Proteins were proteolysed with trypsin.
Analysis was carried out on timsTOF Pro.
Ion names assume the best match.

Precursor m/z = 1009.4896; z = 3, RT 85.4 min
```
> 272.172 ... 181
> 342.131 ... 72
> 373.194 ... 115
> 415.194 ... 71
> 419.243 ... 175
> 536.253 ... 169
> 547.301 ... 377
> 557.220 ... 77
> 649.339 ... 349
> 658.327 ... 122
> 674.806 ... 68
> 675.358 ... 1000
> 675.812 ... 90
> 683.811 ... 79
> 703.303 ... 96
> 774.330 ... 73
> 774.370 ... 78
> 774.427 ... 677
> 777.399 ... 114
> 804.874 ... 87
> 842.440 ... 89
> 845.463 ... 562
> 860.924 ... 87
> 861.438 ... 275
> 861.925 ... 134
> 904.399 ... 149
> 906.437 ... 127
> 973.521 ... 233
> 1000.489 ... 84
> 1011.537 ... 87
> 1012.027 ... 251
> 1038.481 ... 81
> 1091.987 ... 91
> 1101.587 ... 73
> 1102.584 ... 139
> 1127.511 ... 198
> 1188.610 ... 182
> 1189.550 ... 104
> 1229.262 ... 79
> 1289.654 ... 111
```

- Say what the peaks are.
  272.172 -> y2 +PR; 419.243 -> y3 +F; 547.301 -> y4 +Q; 675.358 -> y5 +Q; 774.427 -> y6 +V; 845.463 -> y7 +A; 973.521 -> y8 +Q; 1101.587 -> y9 +Q; 1188.610 -> y10 +S; 1289.654 -> y11 +T; 774.370 -> y13^2 +EE; 1189.550 -> y20^2; 373.194 -> b3 +LQM; 536.253 -> b4 +Y; 649.339 -> b5 +I; 777.399 -> b6 +Q; 906.437 -> b7 +E; 658.327 -> y5-17; 415.194 -> internal SQQA

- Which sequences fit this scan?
    LQMYIQEMNNTIEETSQQAVQQFPR 99%